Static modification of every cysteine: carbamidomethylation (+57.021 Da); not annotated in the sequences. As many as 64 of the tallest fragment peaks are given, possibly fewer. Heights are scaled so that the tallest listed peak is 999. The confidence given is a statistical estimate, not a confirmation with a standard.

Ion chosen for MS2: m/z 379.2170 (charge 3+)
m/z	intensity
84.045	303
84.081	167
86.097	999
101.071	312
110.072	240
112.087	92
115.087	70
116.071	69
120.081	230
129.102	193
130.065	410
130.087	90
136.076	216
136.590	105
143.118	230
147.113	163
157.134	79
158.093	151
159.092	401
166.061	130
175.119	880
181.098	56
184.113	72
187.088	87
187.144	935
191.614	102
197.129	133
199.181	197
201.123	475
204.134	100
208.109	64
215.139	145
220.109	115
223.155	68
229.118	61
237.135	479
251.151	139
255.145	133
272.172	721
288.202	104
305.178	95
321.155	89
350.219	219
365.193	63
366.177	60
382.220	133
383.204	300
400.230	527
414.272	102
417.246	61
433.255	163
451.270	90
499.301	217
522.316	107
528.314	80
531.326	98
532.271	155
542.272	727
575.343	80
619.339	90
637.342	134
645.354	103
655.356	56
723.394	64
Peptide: VHLTWVQPR, firm, 99%
PTMs: none
Elemental formula: C53H82N16O12
Calculated mass: 1134.6298 Da
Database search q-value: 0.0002
From protein: 26S proteasome non-ATPase regulatory subunit 13 (DPMN_040898, A0A9D4CXK3)
Location: 333-341
Species: Dreissena polymorpha
Observed mass: 1134.629 Da
Interpreted peaks:
ion	m/z
Q-NH3 immonium	84.045
L/I immonium	86.097
Q immonium	101.071
H immonium	110.072
R-NH3 immonium	112.087
y2^2	136.590
y1-NH3	158.093
W immonium	159.092
y1	175.119
int LT-CO	187.144
int LT-H2O	197.129
int LT	215.139
int HL-CO	223.155
b2	237.135
int HL	251.151
y2-NH3	255.145
y2	272.172
b3	350.219
y3-H2O	382.220
y3-NH3	383.204
y3	400.230
b4-H2O	433.255
b4	451.270
y4	499.301
b5-H2O	619.339
b5	637.342

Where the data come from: The material is from Dreissena polymorpha. Peptides were generated by digestion with trypsin. Acquisition instrument: Q Exactive.